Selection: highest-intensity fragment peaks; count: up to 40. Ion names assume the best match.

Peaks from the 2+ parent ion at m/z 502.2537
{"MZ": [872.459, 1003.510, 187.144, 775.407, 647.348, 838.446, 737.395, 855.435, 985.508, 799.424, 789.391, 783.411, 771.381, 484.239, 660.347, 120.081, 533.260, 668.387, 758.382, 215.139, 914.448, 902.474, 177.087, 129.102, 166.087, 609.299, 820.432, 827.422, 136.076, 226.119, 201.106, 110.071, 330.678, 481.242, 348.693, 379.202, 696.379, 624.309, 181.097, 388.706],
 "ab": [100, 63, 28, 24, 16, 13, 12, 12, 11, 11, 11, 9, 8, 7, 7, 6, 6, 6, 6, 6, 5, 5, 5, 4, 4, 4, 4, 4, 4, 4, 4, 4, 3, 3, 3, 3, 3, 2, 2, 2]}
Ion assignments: 177.087 [y2 +SA], 647.348 [y6], 775.407 [y7 +Q], 872.459 [y8 +P], 827.422 [b7], 914.448 [b8 +S], 758.382 [y7-NH3], 379.202 [y7-H2O²⁺], 855.435 [y8-NH3], 201.106 [a2], 799.424 [a7], 226.119 [int(PQ)], 696.379 [int(PQSRNL)]
Peptide call: MPQSRNLSA, probability 0.99
Chemical formula: C40H70N14O14S
Mass error: +1.2 ppm
Bond coverage: 5 of 8
Neutral mass: 1002.493 Da

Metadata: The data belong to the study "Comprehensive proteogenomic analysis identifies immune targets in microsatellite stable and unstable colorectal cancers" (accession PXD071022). Sample from Homo sapiens. Experimental condition: material: primary tumor tissue (colon); clinical group: colorectal adenocarcinoma; extract: HLA class I peptides (W6/32 immunoprecipitation). There was no protease digestion in this experiment. Instrument = Orbitrap Ascend.